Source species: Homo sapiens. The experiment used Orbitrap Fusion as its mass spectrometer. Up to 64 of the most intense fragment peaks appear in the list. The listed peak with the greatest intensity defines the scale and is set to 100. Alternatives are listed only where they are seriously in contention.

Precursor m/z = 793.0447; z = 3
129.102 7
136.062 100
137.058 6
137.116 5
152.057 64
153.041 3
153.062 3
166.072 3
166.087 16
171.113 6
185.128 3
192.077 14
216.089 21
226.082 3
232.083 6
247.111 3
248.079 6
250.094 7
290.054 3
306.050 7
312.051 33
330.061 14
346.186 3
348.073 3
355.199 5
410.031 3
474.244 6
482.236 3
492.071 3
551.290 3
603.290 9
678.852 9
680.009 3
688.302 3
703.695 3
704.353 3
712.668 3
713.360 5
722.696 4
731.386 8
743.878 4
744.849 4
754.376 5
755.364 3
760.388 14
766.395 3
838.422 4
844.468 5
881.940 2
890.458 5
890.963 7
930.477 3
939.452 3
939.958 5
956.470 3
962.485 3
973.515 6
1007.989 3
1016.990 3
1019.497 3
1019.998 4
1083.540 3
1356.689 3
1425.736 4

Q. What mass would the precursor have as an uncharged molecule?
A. The m/z less the proton mass (1.00728), all multiplied by 3, is 2376.112 Da.

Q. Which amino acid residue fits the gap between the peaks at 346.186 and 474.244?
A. That is a gap of 128.058, so it matches glutamine (Q) (residue mass 128.059).

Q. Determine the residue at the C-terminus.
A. Arginine, R.

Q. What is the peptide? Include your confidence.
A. LGAGGGSPEKS(+79.97)PSAQELKEQGNR
Certainty: 0.98

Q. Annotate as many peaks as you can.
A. b2 at 171.113 | y3 at 346.186 | internal-PEK at 355.199 | y4 at 474.244 | b7-H2O at 482.236 | y9^2+ at 551.290 | y5 at 603.290 | y12^2+ at 678.852 | y20^3+ at 712.668 | y6 at 731.386 | y22^3+ at 755.364 | precursor-H3PO4^3+ at 760.388 | y7 at 844.468 | y16-H3PO4^2+ at 890.458 | y16-H3PO4^2+ 13C at 890.963 | y16^2+ at 939.452 | y16^2+ 13C at 939.958 | y18-H3PO4^2+ at 962.485 | y8 at 973.515 | y20-H3PO4^2+ at 1019.497 | y20-H3PO4^2+ 13C at 1019.998 | y12 at 1356.689 | y13-H3PO4 at 1425.736